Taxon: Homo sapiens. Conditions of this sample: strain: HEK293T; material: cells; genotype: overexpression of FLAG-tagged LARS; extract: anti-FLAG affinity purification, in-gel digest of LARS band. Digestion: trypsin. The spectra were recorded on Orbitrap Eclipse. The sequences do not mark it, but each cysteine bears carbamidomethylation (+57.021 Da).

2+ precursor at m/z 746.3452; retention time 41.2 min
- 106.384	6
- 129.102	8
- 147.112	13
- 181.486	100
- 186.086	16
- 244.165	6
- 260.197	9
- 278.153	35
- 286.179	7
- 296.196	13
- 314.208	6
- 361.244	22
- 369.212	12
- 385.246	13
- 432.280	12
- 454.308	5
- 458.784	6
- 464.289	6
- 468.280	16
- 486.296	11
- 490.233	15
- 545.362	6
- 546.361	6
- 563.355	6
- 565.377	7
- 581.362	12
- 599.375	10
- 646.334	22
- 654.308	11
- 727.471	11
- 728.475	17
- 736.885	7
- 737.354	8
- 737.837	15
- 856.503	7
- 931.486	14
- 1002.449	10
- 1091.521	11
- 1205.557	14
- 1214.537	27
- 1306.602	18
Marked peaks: 147.11 y1 +K | 278.15 y2 +M | 490.23 y4 +PD | 646.33 y5 +R | 931.49 y7 +WV | 1091.52 y8 +C | 1205.56 y9 +N | 1306.60 y10 +T | 186.09 b2 +GQ | 1002.45 b8 | 1214.54 b10 +PD | 129.10 y1-H2O | 737.84 precursor-NH3²⁺
Putative peptide: GQTNCWVRPDMK
Match confidence: near certain, 99%
Monoisotopic mass: 1490.6759 Da
Bonds covered: 8 of 11
Protein's organism: Homo sapiens
Neutral mass: 1490.676 Da